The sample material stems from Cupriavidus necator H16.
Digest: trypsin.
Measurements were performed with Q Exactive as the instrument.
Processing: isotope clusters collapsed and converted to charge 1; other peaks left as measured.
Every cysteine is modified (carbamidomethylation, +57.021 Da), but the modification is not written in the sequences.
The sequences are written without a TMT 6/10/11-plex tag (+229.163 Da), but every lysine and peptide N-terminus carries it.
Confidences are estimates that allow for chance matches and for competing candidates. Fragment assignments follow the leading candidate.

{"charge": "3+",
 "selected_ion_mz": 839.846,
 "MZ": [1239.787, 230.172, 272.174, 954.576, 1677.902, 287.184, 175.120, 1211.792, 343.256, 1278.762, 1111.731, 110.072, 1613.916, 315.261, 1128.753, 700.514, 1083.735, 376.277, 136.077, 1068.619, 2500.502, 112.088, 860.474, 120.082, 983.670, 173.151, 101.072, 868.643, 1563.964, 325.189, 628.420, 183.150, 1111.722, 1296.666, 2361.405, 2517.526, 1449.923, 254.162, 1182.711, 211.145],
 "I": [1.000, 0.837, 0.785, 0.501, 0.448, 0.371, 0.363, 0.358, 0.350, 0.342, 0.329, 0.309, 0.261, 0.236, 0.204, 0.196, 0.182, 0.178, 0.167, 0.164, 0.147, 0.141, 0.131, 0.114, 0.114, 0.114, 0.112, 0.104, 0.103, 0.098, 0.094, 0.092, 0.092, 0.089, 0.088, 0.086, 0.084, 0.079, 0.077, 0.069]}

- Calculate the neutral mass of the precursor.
  The calculation (m/z − 1.00728) × 3 returns 2516.516 Da.

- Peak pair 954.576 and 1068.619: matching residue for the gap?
  The gap comes to 114.043. The residue that fits is asparagine (N), residue mass 114.043.

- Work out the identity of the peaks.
  - 175.12: y1+ +R
- 628.42: y6+
- 954.58: y9+ +PTQ
- 1068.62: y10+ +N
- 1278.76: y12+ +PL
- 343.26: b1+ +I
- 700.51: b2+ +K
- 983.67: b5+ +PVS
- 1111.72: b6+ +Q
- 1239.79: b7+ +Q
- 1449.92: b9+ +PL
- 1563.96: b10+ +N
- 315.26: a1+
- 1083.74: a6+
- 1211.79: a7+
- 2517.53: parent+
- 325.19: internal-PLN
- 101.07: imm Q
- 112.09: imm R-NH3
- 230.17: tag ion

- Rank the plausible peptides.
    IKPVSQQPLNPTQALGLVR (prob. 99%)

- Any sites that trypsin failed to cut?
  No, none.

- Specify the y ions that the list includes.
  y1, y6, y9, y10 and y12.

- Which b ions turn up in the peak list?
  b1, b2, b5, b6, b7, b9 and b10.

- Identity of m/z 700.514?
  The ion b2+ gives the peak at m/z 700.514; it corresponds to the first 2 residues (IK), charge 1+.